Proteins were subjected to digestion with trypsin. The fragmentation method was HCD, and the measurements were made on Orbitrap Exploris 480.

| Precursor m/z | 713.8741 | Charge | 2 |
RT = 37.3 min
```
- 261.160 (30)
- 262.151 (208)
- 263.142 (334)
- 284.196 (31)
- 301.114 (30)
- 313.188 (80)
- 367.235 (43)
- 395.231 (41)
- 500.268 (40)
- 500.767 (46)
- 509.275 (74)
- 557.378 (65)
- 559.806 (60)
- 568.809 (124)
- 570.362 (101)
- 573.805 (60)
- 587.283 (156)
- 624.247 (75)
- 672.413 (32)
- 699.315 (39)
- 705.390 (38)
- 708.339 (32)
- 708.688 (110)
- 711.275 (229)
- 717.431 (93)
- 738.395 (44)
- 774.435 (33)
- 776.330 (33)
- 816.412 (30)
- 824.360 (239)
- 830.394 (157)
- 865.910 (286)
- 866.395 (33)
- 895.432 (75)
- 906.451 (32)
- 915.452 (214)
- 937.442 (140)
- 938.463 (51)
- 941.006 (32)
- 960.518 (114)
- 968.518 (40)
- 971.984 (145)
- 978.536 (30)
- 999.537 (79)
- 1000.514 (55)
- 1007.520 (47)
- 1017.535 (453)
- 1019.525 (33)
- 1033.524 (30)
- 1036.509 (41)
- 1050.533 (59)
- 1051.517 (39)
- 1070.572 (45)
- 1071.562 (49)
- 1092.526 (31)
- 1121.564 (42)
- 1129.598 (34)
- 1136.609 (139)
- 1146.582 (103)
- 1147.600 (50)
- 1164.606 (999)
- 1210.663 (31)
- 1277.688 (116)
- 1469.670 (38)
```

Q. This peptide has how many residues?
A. The peptide has 14 residues.

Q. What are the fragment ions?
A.
263.142	y2 +IM
570.362	b6
717.431	b7 +F
960.518	b10 +GGE
1017.535	b11 +G
509.275	b11^2
1164.606	b12 +F
1277.688	b13 +I
999.537	b11-H2O
1000.514	b11-NH3
500.268	b11-H2O^2
1146.582	b12-H2O
573.805	b12-H2O^2
1136.609	a12
261.160	int. LF
301.114	int. GGEG
500.767	b11-H2O^2 M+1

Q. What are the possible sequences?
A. {"KLGTGLFGGEGFIM": 0.99}

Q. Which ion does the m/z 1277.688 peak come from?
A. At m/z 1277.688 the ion is b13, which denotes the first 13 residues (KLGTGLFGGEGFI), charge 1+.

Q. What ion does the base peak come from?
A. The peak at m/z 1164.606 is the ion b12, which here means the first 12 residues (KLGTGLFGGEGF), charge 1+.

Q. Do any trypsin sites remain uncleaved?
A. Yes; the enzyme missed 1, after K1.

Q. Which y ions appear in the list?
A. y2.